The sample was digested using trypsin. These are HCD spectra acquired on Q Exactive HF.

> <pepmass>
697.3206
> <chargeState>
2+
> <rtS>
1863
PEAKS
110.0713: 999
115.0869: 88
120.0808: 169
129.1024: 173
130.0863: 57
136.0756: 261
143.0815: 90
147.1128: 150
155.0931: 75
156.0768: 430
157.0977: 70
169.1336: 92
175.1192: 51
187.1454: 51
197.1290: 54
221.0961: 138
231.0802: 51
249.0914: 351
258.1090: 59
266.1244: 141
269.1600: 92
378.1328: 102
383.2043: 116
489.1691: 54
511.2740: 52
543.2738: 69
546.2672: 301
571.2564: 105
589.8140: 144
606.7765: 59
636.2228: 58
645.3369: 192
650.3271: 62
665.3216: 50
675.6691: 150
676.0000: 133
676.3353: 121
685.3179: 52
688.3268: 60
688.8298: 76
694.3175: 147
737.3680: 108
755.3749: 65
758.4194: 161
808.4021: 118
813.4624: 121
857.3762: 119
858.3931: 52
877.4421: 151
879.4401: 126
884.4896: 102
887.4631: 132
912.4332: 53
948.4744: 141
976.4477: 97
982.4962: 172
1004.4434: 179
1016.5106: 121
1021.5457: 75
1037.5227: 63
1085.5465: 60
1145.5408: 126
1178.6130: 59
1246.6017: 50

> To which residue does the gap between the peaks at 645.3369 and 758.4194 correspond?
Spacing 113.0825 -> leucine or isoleucine (L/I), residue mass 113.0841.

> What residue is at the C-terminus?
Histidine, H.

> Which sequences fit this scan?
M(ox)TEEELVYNIH (confident)

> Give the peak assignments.
110.0713,imm H
156.0768,y1
249.0914,b2
546.2672,y4
136.0756,imm Y
645.3369,y5
758.4194,y6
221.0961,a2
887.4631,y7
1145.5408,y9
1016.5106,y8
383.2043,y3
378.1328,b3
269.1600,y2
636.2228,b5
489.1691,b4-18
231.0802,b2-18
665.3216,p-64^2+
1246.6017,y10